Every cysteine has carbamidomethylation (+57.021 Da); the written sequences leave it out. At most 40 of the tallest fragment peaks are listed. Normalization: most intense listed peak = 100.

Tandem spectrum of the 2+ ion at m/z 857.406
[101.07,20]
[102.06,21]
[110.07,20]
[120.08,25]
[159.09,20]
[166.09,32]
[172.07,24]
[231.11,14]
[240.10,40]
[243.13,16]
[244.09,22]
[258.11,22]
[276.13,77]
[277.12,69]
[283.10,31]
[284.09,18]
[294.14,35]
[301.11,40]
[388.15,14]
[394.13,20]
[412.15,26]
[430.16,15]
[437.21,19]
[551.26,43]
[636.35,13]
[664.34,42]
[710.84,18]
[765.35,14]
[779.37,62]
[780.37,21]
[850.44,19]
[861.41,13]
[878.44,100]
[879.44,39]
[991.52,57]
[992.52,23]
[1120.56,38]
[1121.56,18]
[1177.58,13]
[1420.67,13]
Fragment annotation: 294.14 -> y(2), 1420.67 -> b(11), 710.84 -> b(11)^2, 276.13 -> y(2)-18, 120.08 -> immonium F
Best candidate: (ac)-LTKKY(ph)VDLLGS(ph)FQ (0.25); else (ac)-LT(ph)KKY(ph)VDLLGSFQ (0.25); else (ac)-LT(ph)KKYVDLLGS(ph)FQ (0.10)
Localization is not certain.

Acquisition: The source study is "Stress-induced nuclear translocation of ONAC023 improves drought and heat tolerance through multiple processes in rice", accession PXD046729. Organism of origin: Oryza sativa. Recorded for this sample: strain: Zhonghua 11 (japonica); material: seedlings; extract: anti-FLAG immunoprecipitation, in-gel trypsin digest. Instrument of acquisition: LTQ Orbitrap Velos. Low-resolution MS/MS; allow 0.5 m/z on fragment masses.